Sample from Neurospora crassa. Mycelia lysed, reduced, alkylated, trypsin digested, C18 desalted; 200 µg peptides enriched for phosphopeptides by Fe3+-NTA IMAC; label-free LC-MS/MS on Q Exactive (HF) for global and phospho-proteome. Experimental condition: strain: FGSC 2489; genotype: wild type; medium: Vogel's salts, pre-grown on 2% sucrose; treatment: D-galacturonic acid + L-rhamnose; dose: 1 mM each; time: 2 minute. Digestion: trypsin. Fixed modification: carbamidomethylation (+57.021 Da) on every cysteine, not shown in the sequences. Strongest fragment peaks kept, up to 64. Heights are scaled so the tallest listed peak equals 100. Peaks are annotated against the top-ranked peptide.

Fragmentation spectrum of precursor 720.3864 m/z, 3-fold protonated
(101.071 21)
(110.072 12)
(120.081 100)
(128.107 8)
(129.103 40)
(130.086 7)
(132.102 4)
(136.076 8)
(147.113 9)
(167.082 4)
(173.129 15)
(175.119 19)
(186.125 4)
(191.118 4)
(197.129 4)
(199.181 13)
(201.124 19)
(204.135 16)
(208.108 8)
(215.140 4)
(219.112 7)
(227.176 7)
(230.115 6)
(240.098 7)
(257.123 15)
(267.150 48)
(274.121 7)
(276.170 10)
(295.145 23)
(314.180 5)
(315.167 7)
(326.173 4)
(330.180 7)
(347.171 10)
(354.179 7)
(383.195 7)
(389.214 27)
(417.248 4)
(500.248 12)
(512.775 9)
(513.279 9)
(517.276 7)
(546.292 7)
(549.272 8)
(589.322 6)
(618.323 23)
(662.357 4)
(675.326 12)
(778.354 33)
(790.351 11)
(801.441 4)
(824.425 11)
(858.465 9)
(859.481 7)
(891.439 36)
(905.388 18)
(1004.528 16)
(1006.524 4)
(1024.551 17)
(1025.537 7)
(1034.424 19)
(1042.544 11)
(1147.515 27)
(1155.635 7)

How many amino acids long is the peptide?
Its length is 20 residues.

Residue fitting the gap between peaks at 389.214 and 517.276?
The observed gap, 128.062, agrees with the residue mass of glutamine (Q), 128.059.

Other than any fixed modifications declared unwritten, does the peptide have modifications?
No modifications to list.

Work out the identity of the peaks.
y1 147.113 | y2 204.135 | y4 389.214 | y5 517.276 | y6 618.323 | y7 778.354 | y8 891.439 | y9 1004.528 | b2 201.124 | b7 801.441 | b8 858.465 | b10 1042.544 | b11 1155.635 | y1-H2O 129.103 | y1-NH3 130.086 | y2-H2O 186.125 | y3-NH3 315.167 | y5-NH3 500.248 | b3-H2O 330.180 | b10-H2O 1024.551 | b10-NH3 1025.537 | b10-H2O^2+ 512.775 | b10-NH3^2+ 513.279 | a2 173.129 | internal II-CO 199.181 | internal II 227.176 | internal TQ 230.115 | internal IC 274.121 | internal FK 276.170 | internal PID 326.173 | internal PIDG 383.195 | imm. Q 101.071 | imm. F 120.081

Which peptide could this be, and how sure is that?
  VTFKPIDGPSIIICTQGQGK - 0.99

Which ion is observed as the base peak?
The annotation at m/z 120.081 is imm. F, which stands for the immonium ion of phenylalanine.

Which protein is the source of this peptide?
Mannose-6-phosphate isomerase (103E1.170, Q870Y1), residues 391 to 410.

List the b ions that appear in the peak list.
b2, b7, b8, b10 and b11.